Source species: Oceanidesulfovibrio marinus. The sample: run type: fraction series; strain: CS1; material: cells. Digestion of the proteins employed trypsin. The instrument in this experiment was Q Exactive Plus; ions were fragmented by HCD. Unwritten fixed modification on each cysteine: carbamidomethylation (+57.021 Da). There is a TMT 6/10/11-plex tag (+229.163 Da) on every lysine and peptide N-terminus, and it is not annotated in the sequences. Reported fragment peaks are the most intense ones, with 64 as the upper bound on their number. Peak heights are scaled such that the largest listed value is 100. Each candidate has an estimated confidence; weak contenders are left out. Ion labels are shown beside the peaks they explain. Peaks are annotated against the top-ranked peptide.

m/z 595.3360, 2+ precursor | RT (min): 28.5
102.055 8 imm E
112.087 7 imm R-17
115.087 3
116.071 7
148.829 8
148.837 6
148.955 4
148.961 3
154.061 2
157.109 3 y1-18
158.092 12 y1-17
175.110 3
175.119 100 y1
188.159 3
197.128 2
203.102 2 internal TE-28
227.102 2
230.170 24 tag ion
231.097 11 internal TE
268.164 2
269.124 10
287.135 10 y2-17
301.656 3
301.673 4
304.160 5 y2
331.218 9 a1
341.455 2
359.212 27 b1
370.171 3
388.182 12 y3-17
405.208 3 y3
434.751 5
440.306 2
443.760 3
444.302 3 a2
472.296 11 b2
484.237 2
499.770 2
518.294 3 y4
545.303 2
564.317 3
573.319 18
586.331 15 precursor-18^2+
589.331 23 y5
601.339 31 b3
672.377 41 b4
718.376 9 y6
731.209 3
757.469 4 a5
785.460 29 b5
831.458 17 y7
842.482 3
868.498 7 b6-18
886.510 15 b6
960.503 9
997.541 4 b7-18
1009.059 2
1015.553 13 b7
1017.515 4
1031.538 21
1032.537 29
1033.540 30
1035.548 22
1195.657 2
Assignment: ELEALTER
Match confidence: 99%
Precursor error: +1.8 ppm
Intensity explained: 66%
Bond coverage: 7 of 7
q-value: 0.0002
Protein match: Phosphoenolpyruvate synthase (DQK91_06945, A0A6P1ZK04)
Location: 700-707
Order not shown by the fragments: none